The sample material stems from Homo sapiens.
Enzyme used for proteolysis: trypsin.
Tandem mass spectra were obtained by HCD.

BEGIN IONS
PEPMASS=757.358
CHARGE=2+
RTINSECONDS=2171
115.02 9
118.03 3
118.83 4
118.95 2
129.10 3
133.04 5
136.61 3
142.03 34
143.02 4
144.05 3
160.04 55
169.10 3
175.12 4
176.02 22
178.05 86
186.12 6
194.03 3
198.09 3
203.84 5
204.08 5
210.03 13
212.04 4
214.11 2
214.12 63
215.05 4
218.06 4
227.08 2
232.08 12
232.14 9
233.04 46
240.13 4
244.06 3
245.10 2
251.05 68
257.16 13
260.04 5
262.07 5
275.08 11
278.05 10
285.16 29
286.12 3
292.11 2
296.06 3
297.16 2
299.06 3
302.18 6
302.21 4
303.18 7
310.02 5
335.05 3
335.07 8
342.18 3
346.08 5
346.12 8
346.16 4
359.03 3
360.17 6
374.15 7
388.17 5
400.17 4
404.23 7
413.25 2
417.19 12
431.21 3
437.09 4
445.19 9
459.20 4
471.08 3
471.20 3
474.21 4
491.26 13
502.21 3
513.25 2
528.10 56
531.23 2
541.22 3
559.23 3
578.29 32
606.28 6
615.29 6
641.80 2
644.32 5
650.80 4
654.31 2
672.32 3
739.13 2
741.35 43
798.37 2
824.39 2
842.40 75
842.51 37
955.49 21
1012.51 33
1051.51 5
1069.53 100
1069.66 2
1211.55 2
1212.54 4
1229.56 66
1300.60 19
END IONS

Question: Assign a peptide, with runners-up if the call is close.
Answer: GGVAC[+57.0215]GGLTYSSTAGR
Match probability: 99%

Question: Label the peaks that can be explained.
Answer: 1069.53: y11, 842.40: y8, 1229.56: y12, 214.12: b3, 741.35: y7, 1012.51: y10, 578.29: y6, 285.16: b4, 955.49: y9, 1300.60: y13, 257.16: a4, 491.26: y5, 232.08: internal AC[+57.0215], 417.19: a5, 275.08: internal C[+57.0215]GG, 232.14: y2, 445.19: b5, 346.12: internal AC[+57.0215]GG, 404.23: y4, 303.18: y3, 606.28: y12-H2O 2+, 186.12: a3, 615.29: y12 2+, 1051.51: y11-H2O, 388.17: internal GVAC[+57.0215], 644.32: a8, 133.04: C(cam) immonium, 204.08: internal AC[+57.0215]-CO, 175.12: y1, 650.80: y13 2+, 474.21: a6, 218.06: internal C[+57.0215]G, 1212.54: y12-NH3, 541.22: b7-H2O, 672.32: b8, 559.23: b7, 502.21: b6, 1211.55: b13, 824.39: y8-H2O, 641.80: y13-H2O 2+, 531.23: a7, 654.31: b8-H2O

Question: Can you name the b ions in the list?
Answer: b3, b4, b5, b6, b7, b8 and b13.

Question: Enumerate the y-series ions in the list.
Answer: y1, y2, y3, y4, y5, y6, y7, y8, y9, y10, y11, y12 and y13.

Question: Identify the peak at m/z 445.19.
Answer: The signal at m/z 445.19 corresponds to b5, namely the first 5 residues (GGVAC), charge 1+.